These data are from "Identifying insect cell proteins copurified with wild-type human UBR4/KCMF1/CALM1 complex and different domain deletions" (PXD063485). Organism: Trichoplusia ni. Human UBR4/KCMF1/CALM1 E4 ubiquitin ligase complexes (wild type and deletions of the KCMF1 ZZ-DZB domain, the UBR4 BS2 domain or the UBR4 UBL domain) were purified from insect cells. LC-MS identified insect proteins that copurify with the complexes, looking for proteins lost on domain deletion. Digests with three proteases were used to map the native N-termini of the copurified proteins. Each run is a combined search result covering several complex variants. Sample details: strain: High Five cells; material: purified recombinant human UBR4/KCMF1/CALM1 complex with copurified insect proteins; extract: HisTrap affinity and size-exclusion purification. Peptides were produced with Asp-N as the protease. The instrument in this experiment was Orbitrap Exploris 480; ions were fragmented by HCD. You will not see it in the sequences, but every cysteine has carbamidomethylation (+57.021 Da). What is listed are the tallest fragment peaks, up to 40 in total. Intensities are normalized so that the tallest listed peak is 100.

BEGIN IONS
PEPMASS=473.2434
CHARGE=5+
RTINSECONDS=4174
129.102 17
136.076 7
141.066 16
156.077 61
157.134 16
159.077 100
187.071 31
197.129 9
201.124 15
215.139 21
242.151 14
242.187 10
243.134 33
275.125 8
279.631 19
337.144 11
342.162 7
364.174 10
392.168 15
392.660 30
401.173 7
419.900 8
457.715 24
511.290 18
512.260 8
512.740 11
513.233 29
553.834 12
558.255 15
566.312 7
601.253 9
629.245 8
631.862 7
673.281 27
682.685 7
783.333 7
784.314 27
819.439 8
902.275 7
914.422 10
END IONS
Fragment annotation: [(156.077, "y_1 +H"), (364.174, "y_3 +AH"), (558.255, "y_5 +GH"), (279.631, "y_5(2+)"), (673.281, "y_6 +N(deam)"), (337.144, "y_6(2+)"), (401.173, "y_7(2+) +Q"), (914.422, "y_8 +I"), (457.715, "y_8(2+)"), (187.071, "b_2 +DA"), (275.125, "y_2-18"), (784.314, "y_7-17"), (392.660, "y_7-17(2+)"), (513.233, "y_9-17(2+)"), (159.077, "a_2"), (201.124, "internal VT"), (215.139, "internal LE-28"), (242.151, "internal LQ"), (242.187, "internal KL"), (243.134, "internal LE")]
Plausible peptides:
1) DALEVTHKLEALQIQN(deam)GHAHH: fairly confident
PTMs: deamidation on N16 | Chemical formula: C102H160N32O33 | Theoretical neutral mass: 2361.1826 Da | Error: -0.8 ppm | Share of listed intensity explained: 71% | From protein: Uncharacterized abhydrolase domain-containing protein DDB_G0269086-like (LOC113499605, A0A7E5W617) | Taxon: Trichoplusia ni | Neutral mass: 2361.181 Da | Order not fixed by the main ion series: D1-A2, L3-Q13, G17-H18, A19-H20